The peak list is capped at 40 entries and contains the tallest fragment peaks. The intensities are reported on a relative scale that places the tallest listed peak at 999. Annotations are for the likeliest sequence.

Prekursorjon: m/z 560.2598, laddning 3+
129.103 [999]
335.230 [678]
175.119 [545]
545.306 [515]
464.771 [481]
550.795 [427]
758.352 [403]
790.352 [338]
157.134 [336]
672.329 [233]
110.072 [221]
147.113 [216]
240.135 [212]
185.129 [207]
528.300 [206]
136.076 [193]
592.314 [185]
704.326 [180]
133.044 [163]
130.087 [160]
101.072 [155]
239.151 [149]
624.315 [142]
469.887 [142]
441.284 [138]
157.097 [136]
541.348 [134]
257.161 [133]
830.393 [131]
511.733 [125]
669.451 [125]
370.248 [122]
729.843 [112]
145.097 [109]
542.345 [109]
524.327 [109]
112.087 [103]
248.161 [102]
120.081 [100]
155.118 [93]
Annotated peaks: y1 175.12; y5 669.45; y5++ 335.23; y8++ 464.77; y10++ 550.80; y11++ 624.32; y12++ 704.33; y12+++ 469.89; y14++ 790.35; b2 157.10; y4-NH3 524.33; y11-CH4SO++ 592.31; y12-CH4SO++ 672.33; y14-CH4SO++ 758.35; a2 129.10; Imm-R-NH3 112.09; Imm-C(cam) 133.04
Interpretation: VGDC[Carbamidomethyl]M[Oxidation]GDSGDKPLRR, 0.99
PTMs: carbamidomethylation on C4 and oxidation on M5
Elemental formula: C65H111N23O25S2
Theoretical neutral mass: 1677.7563 Da
Matched intensity: 58%
Bond coverage: 8 of 14
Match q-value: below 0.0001
From protein: Sodium-dependent phosphate transporter 1 (SLC20A1, Q8WUM9)
Location: 400-414
Residues the ladder does not order: G6-D7, S8-D10, K11-R14

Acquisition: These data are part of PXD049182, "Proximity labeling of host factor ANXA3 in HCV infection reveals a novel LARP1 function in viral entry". Conditions of this sample: organism: Homo sapiens; hepatitis C virus; strain: Huh7.5; material: cell lysate streptavidin pull-down; extract: biotinylated proteins, streptavidin enrichment, in-gel trypsin digest. For digestion, trypsin was used. Peptides were fragmented with HCD and the spectra were recorded on Q Exactive.